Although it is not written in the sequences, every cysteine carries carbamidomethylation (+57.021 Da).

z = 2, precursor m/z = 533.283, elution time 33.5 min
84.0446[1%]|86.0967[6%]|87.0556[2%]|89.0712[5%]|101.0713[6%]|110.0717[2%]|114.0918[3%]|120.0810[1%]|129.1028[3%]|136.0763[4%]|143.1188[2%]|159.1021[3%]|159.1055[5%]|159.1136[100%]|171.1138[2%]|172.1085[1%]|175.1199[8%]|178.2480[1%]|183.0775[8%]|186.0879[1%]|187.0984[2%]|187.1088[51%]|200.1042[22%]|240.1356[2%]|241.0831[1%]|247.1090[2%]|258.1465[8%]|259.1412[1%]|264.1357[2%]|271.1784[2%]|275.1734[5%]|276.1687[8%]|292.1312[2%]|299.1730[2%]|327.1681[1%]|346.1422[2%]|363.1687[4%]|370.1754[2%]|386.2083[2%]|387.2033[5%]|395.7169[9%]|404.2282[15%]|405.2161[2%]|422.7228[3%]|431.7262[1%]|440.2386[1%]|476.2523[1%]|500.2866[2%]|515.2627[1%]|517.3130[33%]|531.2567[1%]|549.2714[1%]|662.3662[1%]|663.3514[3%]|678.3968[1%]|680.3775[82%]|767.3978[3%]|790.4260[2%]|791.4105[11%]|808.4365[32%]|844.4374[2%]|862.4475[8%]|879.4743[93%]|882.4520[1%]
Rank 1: SVAQYLQTR
How sure: 90%
Other candidates: none
Calculated mass: 1064.5615 Da
Explained intensity: 90%
Bonds covered: 7 of 8
Peptide ends: one end was not made by the enzyme
Assigned peaks: Q-NH3 immonium at 84.0446, L/I immonium at 86.0967, Q immonium at 101.0713, Y immonium at 136.0763, internal-VA-CO at 143.1188, a2 at 159.1136, internal-VA at 171.1138, internal-AQ-CO at 172.1085, y1 at 175.1199, b2 at 187.1088, internal-AQ at 200.1042, b3-H2O at 240.1356, b3 at 258.1465, y2-NH3 at 259.1412, internal-QY-CO at 264.1357, y2 at 276.1687, internal-QY at 292.1312, internal-VAQ at 299.1730, internal-AQY at 363.1687, b4 at 386.2083, y3-NH3 at 387.2033, y6-H2O²⁺ at 395.7169, y3 at 404.2282, internal-QYL at 405.2161, y7-NH3²⁺ at 431.7262, y7²⁺ at 440.2386, internal-AQYL at 476.2523, y4-NH3 at 500.2866, y4 at 517.3130, b5-H2O at 531.2567, b5 at 549.2714, y5-H2O at 662.3662, y5-NH3 at 663.3514, y5 at 680.3775, y6-H2O at 790.4260, y6-NH3 at 791.4105, y6 at 808.4365, y7-NH3 at 862.4475, y7 at 879.4743

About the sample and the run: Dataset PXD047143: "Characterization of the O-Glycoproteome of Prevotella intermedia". Derived from Prevotella intermedia ATCC 25611 = DSM 20706. Sample conditions: strain: ATCC 25611. Peptides were produced with trypsin as the protease. Instrument of acquisition: Orbitrap Fusion Lumos.